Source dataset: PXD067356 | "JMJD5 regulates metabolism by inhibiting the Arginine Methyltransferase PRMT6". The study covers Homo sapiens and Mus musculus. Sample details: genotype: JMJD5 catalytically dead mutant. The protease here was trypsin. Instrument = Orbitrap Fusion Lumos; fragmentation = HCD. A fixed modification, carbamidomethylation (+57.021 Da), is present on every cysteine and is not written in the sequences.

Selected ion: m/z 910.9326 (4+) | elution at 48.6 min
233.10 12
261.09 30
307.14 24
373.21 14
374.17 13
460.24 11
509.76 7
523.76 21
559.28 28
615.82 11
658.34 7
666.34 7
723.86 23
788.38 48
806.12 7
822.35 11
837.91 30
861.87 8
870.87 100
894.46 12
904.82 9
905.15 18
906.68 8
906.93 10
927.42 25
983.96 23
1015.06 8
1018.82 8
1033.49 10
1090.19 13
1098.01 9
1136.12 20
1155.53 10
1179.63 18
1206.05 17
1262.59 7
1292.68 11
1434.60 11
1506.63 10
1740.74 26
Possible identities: {"MEIVDHALHALTDEVIIPHSGWEREPNEDCK": "90%"}
Explained intensity: 77% | Cleavages seen: 14 of 30 | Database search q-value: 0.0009
Fragment matches: 233.10 is a2, 261.09 is b2, 307.14 is y2, 374.17 is b3, 523.76 is b9++, 559.28 is b10++, 615.82 is b11++, 666.34 is b12++, 723.86 is b13++, 788.38 is b14++, 822.35 is y13++, 837.91 is b15++, 861.87 is y14-H2O++, 870.87 is y14++, 894.46 is b16++, 906.68 is precursor-NH3++++, 906.93 is precursor-NH3++++ iso1, 927.42 is y15++, 983.96 is y16++, 1033.49 is y17++, 1098.01 is y18++, 1155.53 is y19++, 1206.05 is y20++, 1262.59 is y21++, 1506.63 is y12, 1740.74 is y14